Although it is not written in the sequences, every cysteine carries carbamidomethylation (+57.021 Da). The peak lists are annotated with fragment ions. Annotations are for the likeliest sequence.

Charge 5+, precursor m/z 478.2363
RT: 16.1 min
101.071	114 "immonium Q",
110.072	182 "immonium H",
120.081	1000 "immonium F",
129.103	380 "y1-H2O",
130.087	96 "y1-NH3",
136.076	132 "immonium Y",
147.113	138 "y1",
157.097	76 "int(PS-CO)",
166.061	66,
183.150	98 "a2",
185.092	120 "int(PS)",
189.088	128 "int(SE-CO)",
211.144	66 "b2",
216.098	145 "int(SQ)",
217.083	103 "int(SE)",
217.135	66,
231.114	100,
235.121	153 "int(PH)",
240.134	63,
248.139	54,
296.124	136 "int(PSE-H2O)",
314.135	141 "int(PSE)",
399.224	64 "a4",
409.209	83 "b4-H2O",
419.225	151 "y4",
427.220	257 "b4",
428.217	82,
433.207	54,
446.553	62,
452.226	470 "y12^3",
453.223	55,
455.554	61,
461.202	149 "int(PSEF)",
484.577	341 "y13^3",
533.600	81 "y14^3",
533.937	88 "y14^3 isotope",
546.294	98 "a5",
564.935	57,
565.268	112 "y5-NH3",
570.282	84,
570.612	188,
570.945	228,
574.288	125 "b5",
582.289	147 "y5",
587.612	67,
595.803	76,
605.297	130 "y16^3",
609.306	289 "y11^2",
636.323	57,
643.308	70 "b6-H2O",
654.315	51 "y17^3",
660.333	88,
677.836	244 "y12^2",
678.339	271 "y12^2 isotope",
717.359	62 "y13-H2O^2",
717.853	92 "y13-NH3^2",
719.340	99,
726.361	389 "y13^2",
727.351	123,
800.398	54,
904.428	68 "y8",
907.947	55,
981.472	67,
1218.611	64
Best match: LPSEFSQFPHGQKGQHYSGQK (confidence 99%)
Molecular formula: C107H155N31O32
Monoisotopic mass: 2386.1454 Da
Precursor mass error: -0.1 ppm
Share of listed intensity explained: 78%
Backbone bonds with an ion: 11 of 20
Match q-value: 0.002
Organism: Homo sapiens
Measured neutral mass: 2386.145 Da
Order taken from the database: L1-P2, S3-E4, S6-Q7, G11-K13, G14-H16, S18-Q20

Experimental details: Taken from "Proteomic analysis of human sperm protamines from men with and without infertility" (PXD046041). The sample was taken from Homo sapiens. Conditions of this sample: material: sperm; extract: acid-extracted protamines, gel bands of protamine 1 and 2. Proteins were subjected to digestion with trypsin. Acquisition instrument: Orbitrap Fusion Lumos.